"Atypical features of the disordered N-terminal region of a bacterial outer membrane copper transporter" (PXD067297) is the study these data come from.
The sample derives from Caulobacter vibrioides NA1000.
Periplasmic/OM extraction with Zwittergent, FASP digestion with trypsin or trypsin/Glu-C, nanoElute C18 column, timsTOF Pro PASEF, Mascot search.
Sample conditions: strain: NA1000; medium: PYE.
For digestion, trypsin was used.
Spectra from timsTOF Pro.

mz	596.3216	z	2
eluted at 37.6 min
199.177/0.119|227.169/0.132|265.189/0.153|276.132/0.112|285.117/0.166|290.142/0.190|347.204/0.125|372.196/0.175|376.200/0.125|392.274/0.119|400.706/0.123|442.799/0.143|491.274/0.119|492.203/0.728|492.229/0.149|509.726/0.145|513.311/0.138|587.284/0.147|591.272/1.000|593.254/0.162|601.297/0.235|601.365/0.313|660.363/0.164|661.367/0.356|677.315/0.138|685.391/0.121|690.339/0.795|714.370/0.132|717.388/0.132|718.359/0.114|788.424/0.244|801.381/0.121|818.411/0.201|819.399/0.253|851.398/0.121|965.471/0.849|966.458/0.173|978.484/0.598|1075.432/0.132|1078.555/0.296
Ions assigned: a2+ (199.18) | internal FQ (276.13) | y2+ (290.14) | y7-H2O++ (400.71) | y4+ (492.20) | y5+ (591.27) | b5+ (601.37) | y6+ (690.34) | y7-NH3+ (801.38) | y7+ (818.41) | y8+ (965.47) | y9+ (1078.56)
Candidate sequences:
- ILFQVVSDDR (almost certain, 99%)
Formula: C53H86N14O17
Error: -0.7 ppm
Share of listed intensity explained: 50%
Bond coverage: 7 of 9
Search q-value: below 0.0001
Precursor neutral mass: 1190.629 Da
Cleavage: one end was not made by the enzyme
Residues the ladder does not order: S7-D8, D9-R10